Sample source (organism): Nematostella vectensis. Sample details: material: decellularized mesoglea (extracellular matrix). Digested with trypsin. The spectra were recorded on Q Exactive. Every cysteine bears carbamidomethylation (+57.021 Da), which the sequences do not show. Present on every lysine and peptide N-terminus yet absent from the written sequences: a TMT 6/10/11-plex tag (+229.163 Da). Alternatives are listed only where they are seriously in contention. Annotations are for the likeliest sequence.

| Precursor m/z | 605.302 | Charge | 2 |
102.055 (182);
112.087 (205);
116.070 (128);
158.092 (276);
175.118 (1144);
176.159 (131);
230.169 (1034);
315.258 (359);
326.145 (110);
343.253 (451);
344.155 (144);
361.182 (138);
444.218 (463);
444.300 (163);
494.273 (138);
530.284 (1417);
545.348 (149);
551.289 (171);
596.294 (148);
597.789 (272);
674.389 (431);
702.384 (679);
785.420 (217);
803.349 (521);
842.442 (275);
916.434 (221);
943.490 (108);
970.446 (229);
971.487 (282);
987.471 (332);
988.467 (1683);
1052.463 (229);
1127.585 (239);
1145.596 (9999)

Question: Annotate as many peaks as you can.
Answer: [(102.06, "immonium E"), (112.09, "immonium R-NH3"), (158.09, "y1-NH3"), (175.12, "y1"), (230.17, "cleaved tag"), (315.26, "a1"), (343.25, "b1"), (344.16, "y3-NH3"), (361.18, "y3"), (444.22, "y4-CH4SO"), (444.30, "b2"), (545.35, "a3"), (596.29, "precursor-H2O++"), (674.39, "a4"), (702.38, "b4"), (785.42, "b5-CH4SO"), (803.35, "y7-CH4SO"), (842.44, "b6-CH4SO"), (971.49, "b7-CH4SO")]

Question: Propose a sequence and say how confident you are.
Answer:
- ITEEM[+15.9949]GER	secure